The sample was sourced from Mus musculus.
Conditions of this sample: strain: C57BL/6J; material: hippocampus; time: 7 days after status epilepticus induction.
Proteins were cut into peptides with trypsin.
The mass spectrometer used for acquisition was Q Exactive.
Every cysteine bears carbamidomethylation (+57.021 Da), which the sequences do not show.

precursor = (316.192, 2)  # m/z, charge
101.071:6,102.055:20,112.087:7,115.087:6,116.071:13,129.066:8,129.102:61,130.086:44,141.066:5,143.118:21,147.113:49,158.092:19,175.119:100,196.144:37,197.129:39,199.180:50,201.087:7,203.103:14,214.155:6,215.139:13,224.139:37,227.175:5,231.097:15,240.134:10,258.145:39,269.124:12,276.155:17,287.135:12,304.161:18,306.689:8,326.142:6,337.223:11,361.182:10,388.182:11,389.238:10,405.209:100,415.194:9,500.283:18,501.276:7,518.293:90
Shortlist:
1) TAAGAIK [tentative, 60%]
Peak annotations:
147.113: y1+
129.102: y1-H2O+
130.086: y1-NH3+